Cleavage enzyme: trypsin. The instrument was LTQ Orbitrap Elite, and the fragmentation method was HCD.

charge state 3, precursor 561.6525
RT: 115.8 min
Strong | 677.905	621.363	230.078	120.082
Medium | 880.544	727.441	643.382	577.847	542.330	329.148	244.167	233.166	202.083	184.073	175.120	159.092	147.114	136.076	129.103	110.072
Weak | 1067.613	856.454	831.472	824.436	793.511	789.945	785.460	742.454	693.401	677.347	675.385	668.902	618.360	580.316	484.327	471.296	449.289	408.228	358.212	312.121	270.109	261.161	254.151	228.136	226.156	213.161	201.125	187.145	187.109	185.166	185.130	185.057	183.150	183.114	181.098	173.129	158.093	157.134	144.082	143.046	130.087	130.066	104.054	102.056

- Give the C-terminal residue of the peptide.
  R (arginine).

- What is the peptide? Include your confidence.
  1. NDVLSAWSGIRPLVR, 99%

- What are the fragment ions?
  y1 = 175.120 | y4 = 484.327 | y8^2 = 449.289 | y9^2 = 542.330 | y10^2 = 577.847 | y11^2 = 621.363 | y12^2 = 677.905 | y13^2 = 727.441 | b2 = 230.078 | b3 = 329.148 | y1-NH3 = 158.093 | y7-NH3 = 793.511 | y8-NH3 = 880.544 | y12-H2O^2 = 668.902 | b3-NH3 = 312.121 | a2 = 202.083 | int. LS-CO = 173.129 | int. LS-H2O = 183.114 | int. VL-CO = 185.166 | int. LS = 201.125 | int. VL = 213.161 | imm. W = 159.092
Likely co-fragmented peptide: LLHESLMLVTALNPK (3+), giving y1 = 147.114 | y2 = 244.167 | y3 = 358.212 | y4 = 471.296 | b5 = 580.316 | y6 = 643.382 | b6 = 693.401 | y7 = 742.454 | b7 = 824.436